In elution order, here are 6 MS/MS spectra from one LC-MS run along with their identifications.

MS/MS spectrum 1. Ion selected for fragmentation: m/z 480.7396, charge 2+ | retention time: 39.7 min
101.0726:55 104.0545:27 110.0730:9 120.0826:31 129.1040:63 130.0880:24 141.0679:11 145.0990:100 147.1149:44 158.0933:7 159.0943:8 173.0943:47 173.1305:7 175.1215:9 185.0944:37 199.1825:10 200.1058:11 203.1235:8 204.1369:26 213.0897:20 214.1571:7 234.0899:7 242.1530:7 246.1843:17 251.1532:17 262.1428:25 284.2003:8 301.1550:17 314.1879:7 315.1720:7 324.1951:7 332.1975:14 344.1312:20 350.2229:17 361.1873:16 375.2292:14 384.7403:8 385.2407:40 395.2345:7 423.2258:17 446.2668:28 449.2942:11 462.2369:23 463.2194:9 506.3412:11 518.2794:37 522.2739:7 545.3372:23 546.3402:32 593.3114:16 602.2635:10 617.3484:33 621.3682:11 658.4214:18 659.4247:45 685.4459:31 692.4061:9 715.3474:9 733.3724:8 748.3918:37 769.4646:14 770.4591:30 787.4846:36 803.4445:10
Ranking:
* DPMVWQGK - 99%
Mods: none
Chemical formula: C43H65N11O12S
Theoretical neutral mass: 959.4535 Da
Bonds covered: 7 of 7
Order taken from the database: none
Fragment ions:
m/z 129.1040: y(1)-18
m/z 101.0726: imm Q
m/z 147.1149: y(1)
m/z 518.2794: y(4)
m/z 748.3918: y(6)
m/z 185.0944: a(2)
m/z 617.3484: y(5)
m/z 104.0545: imm M
m/z 204.1369: y(2)
m/z 130.0880: y(1)-17
m/z 344.1312: b(3)
m/z 213.0897: b(2)
m/z 423.2258: y(7)(2+)
m/z 332.1975: y(3)
m/z 159.0943: imm W
m/z 315.1720: y(3)-17
m/z 314.1879: y(3)-18
Probably mixed in: TAQLVALDK [z=2] - b(2) 173.0943, y(2) 262.1428, b(3) 301.1550, y(3) 375.2292, y(4) 446.2668, y(5) 545.3372, y(6) 658.4214

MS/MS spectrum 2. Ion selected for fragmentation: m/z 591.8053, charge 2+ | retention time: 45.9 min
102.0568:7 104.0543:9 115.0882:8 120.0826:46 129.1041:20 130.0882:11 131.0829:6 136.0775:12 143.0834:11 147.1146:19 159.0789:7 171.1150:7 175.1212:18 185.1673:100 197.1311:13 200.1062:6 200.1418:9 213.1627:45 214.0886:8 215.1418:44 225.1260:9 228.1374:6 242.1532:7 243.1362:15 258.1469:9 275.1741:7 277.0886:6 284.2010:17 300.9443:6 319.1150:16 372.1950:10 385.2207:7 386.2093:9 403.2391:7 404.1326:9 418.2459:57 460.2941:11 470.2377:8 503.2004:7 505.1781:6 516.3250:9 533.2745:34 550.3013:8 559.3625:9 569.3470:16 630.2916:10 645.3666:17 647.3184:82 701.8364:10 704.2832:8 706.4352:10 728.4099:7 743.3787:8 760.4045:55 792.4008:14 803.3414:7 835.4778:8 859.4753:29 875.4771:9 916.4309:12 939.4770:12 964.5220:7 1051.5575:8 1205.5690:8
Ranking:
* MSEEFVAITR - 90%
* ELFM[Oxidation]ELQQK picked at isotope +1 - 5%
Mods: none
Chemical formula: C51H83N13O17S
Theoretical neutral mass: 1181.5751 Da
Bonds covered: 7 of 9
Order taken from the database: A7-T9
Fragment ions under the best match:
m/z 418.2459: y(7)(2+)
m/z 120.0826: imm F
m/z 175.1212: y(1)
m/z 460.2941: y(4)
m/z 706.4352: y(6)
m/z 104.0543: imm M
m/z 559.3625: y(5)
m/z 835.4778: y(7)
m/z 1051.5575: y(9)
m/z 964.5220: y(8)
m/z 102.0568: imm E

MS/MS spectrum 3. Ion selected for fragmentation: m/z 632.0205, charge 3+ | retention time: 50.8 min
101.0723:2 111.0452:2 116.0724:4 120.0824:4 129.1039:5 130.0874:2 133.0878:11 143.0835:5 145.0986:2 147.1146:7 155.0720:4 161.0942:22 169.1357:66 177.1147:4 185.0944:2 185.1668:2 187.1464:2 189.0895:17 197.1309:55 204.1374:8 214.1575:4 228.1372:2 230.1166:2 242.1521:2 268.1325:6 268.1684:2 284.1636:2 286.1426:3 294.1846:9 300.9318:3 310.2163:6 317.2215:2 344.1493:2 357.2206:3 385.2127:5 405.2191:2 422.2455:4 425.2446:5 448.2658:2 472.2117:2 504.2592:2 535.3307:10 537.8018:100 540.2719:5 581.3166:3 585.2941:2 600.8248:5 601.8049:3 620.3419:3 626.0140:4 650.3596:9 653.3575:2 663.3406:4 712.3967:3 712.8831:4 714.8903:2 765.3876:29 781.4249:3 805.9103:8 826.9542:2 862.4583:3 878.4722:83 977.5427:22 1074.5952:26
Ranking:
* QLTQALNHENALLMIGK - 90%
Mods: none
Chemical formula: C82H140N24O25S
Theoretical neutral mass: 1893.0142 Da
Bonds covered: 7 of 16
Order taken from the database: Q1-L2, T3-Q4, A5-L6, N7-L13
Fragment ions:
m/z 204.1374: y(2)
m/z 147.1146: y(1)
m/z 129.1039: y(1)-18
m/z 214.1575: a(2)
m/z 626.0140: parent-18(3+)
m/z 712.3967: y(13)(2+)
m/z 620.3419: y(11)(2+)
m/z 601.8049: b(11)-18(2+)
m/z 130.0874: y(1)-17
m/z 317.2215: y(3)
m/z 101.0723: a(1)
m/z 242.1521: b(2)
m/z 826.9542: y(15)(2+)
m/z 714.8903: b(13)-18(2+)
m/z 448.2658: y(4)

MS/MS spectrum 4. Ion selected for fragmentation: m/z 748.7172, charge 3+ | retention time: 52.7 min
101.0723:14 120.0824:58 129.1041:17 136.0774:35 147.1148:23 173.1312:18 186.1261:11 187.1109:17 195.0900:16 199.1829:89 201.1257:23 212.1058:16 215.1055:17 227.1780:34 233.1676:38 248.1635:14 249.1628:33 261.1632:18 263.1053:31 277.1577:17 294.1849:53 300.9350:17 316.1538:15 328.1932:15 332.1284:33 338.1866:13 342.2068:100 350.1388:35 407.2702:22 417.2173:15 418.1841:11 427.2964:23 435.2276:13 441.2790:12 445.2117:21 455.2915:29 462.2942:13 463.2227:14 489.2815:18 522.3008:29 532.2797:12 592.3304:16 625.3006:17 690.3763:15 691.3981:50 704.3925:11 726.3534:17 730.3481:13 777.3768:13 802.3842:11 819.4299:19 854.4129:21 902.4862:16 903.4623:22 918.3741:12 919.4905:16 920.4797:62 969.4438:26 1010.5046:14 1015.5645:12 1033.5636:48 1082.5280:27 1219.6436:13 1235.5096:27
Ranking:
* GHIGLNVPNIM[Oxidation]LDQTTGEYR - 99%
Mods: oxidation on M11
Chemical formula: C96H154N28O32S
Theoretical neutral mass: 2243.1005 Da
Bonds covered: 10 of 19
Source protein: Large ribosomal subunit protein bL32 (rpmF, A0AB35FXS0)
Order taken from the database: G1-H2, I3-N6, P8-N9, I10-M11, T16-E18, Y19-R20
Fragment ions:
m/z 691.3981: b(7)
m/z 136.0774: imm Y
m/z 1082.5280: y(9)
m/z 969.4438: y(8)
m/z 854.4129: y(7)
m/z 625.3006: y(5)
m/z 726.3534: y(6)
m/z 592.3304: b(6)
m/z 902.4862: b(9)
m/z 195.0900: b(2)
m/z 101.0723: imm Q
m/z 777.3768: y(13)(2+)
m/z 338.1866: y(2)

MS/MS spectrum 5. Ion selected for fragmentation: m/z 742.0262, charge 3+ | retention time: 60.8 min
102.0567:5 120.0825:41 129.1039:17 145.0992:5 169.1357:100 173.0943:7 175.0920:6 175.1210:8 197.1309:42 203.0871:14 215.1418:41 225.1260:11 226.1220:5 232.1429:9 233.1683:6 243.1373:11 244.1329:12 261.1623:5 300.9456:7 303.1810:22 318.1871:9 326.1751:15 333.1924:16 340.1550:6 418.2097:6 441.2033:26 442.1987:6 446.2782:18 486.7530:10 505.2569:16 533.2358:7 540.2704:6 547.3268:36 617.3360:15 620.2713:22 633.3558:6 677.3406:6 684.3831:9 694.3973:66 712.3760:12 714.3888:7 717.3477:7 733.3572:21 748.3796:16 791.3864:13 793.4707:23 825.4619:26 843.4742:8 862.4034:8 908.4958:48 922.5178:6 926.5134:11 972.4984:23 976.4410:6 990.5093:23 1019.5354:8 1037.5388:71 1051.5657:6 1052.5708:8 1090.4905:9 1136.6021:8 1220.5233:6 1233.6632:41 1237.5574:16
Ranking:
* MAVDFLNPVFNNELSDDQR - 99%
Mods: none
Chemical formula: C96H146N26O33S
Theoretical neutral mass: 2223.0266 Da
Bonds covered: 13 of 18
Source protein: Glucose-6-phosphate isomerase (pgi, A0A9Q3XVR7)
Order taken from the database: M1-A2, V3-L6, P8-V9
Fragment ions:
m/z 120.0825: imm F
m/z 303.1810: y(2)
m/z 620.2713: y(5)
m/z 733.3572: y(6)
m/z 1237.5574: y(10)
m/z 203.0871: b(2)
m/z 791.3864: b(7)
m/z 1090.4905: y(9)
m/z 862.4034: y(7)
m/z 175.1210: y(1)
m/z 533.2358: y(4)
m/z 717.3477: y(12)(2+)
m/z 677.3406: b(6)
m/z 976.4410: y(8)
m/z 175.0920: a(2)
m/z 1220.5233: y(10)-17
m/z 418.2097: y(3)
m/z 102.0567: imm E

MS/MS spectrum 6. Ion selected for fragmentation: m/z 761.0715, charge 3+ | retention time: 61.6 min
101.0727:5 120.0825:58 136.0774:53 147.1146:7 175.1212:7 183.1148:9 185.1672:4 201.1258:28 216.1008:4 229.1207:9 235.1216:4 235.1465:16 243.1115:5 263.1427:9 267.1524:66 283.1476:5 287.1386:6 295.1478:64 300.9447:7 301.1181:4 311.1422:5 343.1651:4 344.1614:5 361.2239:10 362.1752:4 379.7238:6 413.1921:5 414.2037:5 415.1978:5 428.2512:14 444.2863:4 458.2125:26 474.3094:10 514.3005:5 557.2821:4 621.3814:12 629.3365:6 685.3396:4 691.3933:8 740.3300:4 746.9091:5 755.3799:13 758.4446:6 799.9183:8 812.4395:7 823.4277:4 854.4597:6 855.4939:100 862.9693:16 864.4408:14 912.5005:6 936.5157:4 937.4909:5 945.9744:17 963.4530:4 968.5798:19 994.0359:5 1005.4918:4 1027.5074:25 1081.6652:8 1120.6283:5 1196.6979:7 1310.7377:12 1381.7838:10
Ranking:
* FFYVTNQANDLLPHFLSVR - 99%
Mods: none
Chemical formula: C108H157N27O28
Theoretical neutral mass: 2280.1691 Da
Bonds covered: 15 of 18
Source protein: Glycine--tRNA ligase beta subunit (glyS, A0ABM9UZX7)
Order taken from the database: N6-Q7, S17-V18
Fragment ions:
m/z 855.4939: y(7)
m/z 267.1524: a(2)
m/z 295.1478: b(2)
m/z 120.0825: imm F
m/z 136.0774: imm Y
m/z 201.1258: internal VT
m/z 458.2125: b(3)
m/z 968.5798: y(8)
m/z 235.1465: internal YV-28
m/z 862.9693: y(15)(2+)
m/z 428.2512: y(7)(2+)
m/z 1310.7377: y(11)
m/z 621.3814: y(5)
m/z 474.3094: y(4)
m/z 1381.7838: y(12)
m/z 361.2239: y(3)
m/z 183.1148: internal VT-18
m/z 229.1207: internal DL
m/z 263.1427: internal YV
m/z 691.3933: y(12)(2+)
m/z 1081.6652: y(9)
m/z 175.1212: y(1)
m/z 1196.6979: y(10)
m/z 812.4395: y(14)(2+)
m/z 379.7238: y(6)(2+)
m/z 854.4597: y(15)-17(2+)
m/z 912.5005: y(16)(2+)
m/z 758.4446: y(6)
m/z 344.1614: internal TNQ
m/z 746.9091: y(13)-17(2+)
m/z 994.0359: y(17)(2+)
m/z 415.1978: internal TNQA
m/z 311.1422: internal FY
m/z 414.2037: internal ANDL
m/z 283.1476: internal FY-28
m/z 243.1115: internal NQ
m/z 101.0727: imm Q
m/z 216.1008: internal TN
m/z 301.1181: internal AND
m/z 343.1651: internal NDL
m/z 557.2821: b(4)
m/z 235.1216: internal PH

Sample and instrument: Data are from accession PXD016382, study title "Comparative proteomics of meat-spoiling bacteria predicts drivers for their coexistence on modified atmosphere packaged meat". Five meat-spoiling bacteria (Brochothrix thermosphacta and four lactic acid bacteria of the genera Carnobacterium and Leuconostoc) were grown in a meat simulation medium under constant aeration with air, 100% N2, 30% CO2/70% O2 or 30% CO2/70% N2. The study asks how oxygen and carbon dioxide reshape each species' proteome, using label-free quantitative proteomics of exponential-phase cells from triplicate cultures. The peptides come from proteins digested with trypsin. Measured on Q Exactive HF-X (HCD).